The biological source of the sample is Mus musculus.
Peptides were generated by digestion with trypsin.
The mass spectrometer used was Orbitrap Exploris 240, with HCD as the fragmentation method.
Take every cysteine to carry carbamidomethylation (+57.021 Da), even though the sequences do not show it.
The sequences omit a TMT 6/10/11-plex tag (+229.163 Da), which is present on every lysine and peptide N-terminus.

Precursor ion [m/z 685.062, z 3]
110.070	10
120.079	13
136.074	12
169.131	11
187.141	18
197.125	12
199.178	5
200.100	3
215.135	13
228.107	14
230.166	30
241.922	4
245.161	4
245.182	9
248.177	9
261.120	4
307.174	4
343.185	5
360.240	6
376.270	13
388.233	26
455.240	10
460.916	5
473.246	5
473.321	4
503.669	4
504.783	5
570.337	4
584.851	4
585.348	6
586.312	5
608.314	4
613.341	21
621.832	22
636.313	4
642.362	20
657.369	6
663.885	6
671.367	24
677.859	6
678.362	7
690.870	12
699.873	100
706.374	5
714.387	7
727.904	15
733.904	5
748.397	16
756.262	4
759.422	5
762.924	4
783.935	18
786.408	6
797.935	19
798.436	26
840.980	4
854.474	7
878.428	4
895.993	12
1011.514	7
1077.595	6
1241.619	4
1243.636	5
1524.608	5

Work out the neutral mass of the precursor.
First m/z − 1.00728, then × 3: 2052.164 Da.

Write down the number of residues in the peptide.
It contains 15 residues.

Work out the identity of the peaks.
699.87 b_9^2 | 230.17 intact tag | 388.23 b_2 | 798.44 b_11^2 13C | 613.34 b_4 | 642.36 b_8^2 | 797.94 b_11^2 | 748.40 b_10^2 | 690.87 b_9-H2O^2 | 895.99 b_13-H2O^2 | 245.18 y_2 | 714.39 b_5 | 854.47 b_12^2 | 585.35 a_4 | 360.24 a_2 | 570.34 int. PKD | 584.85 b_7^2

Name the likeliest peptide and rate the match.
1) GTPQTPKDDPVLTLL (confidence 0.99)